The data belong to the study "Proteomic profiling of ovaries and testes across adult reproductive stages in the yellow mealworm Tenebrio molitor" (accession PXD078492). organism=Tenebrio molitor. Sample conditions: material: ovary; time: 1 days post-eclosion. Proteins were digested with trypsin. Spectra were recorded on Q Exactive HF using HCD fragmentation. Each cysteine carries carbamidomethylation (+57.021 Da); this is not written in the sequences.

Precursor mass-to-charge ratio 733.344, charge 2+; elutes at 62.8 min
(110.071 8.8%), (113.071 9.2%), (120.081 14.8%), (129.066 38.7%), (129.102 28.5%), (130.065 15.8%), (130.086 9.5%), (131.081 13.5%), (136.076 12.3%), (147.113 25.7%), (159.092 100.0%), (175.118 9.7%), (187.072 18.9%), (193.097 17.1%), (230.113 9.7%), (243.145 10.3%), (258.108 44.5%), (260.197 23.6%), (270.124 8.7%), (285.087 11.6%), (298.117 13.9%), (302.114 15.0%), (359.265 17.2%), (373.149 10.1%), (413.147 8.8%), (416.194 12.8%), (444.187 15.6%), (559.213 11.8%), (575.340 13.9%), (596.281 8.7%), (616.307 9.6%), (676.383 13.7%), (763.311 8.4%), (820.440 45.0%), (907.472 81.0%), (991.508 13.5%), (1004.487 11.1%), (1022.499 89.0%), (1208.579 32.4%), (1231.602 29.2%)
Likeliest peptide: AGEWDSSGTSEVLK [0.99]
Formula: C62H96N16O25 | Matched intensity: 76% | Bond coverage: 10 of 13 | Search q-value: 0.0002 | Stretches of unproven order: A1-G2, S7-G8, S10-E11
Labelled peaks:
(110.071 8.8%) "?", (113.071 9.2%) "?", (120.081 14.8%) "?", (129.066 38.7%) "b2", (129.102 28.5%) "y1-H2O", (130.065 15.8%) "?", (130.086 9.5%) "y1-NH3", (131.081 13.5%) "?", (136.076 12.3%) "?", (147.113 25.7%) "y1", (159.092 100.0%) "imm. W", (175.118 9.7%) "?", (187.072 18.9%) "int(GE)", (193.097 17.1%) "?", (230.113 9.7%) "a3", (243.145 10.3%) "?", (258.108 44.5%) "b3", (260.197 23.6%) "y2", (270.124 8.7%) "?", (285.087 11.6%) "?", (298.117 13.9%) "?", (302.114 15.0%) "int(WD)", (359.265 17.2%) "y3", (373.149 10.1%) "int(GEW)", (413.147 8.8%) "?", (416.194 12.8%) "a4", (444.187 15.6%) "b4", (559.213 11.8%) "b5", (575.340 13.9%) "y5", (596.281 8.7%) "y11-NH3^2", (616.307 9.6%) "?", (676.383 13.7%) "y6", (763.311 8.4%) "?", (820.440 45.0%) "y8", (907.472 81.0%) "y9", (991.508 13.5%) "?", (1004.487 11.1%) "y10-H2O", (1022.499 89.0%) "y10", (1208.579 32.4%) "y11", (1231.602 29.2%) "?"